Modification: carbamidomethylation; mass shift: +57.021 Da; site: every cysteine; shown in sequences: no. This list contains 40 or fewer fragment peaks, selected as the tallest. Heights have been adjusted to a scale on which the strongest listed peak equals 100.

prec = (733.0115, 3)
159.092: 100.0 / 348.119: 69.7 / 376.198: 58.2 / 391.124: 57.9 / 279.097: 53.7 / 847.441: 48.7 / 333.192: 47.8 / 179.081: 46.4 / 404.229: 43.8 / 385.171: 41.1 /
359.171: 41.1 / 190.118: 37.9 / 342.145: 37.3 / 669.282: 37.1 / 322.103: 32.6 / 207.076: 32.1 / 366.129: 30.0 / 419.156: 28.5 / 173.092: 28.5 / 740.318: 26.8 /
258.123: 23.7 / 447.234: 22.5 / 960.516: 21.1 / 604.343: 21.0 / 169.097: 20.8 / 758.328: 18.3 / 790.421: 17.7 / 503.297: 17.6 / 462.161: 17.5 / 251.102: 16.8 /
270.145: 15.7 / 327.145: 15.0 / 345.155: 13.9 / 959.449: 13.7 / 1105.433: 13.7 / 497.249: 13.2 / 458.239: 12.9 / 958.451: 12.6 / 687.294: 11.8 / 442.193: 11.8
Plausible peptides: not identified
Neutral mass: 2196.013 Da

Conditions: Material from Homo sapiens was analysed. Sample details: strain: OSU-CLL; material: cells; treatment: alkyne-tagged analog 19; time: 2 h; extract: click-chemistry biotin azide streptavidin pull-down, tryptic digest. The peptides result from digestion with trypsin. Tandem mass spectra were obtained on Orbitrap Fusion Lumos by means of HCD fragmentation.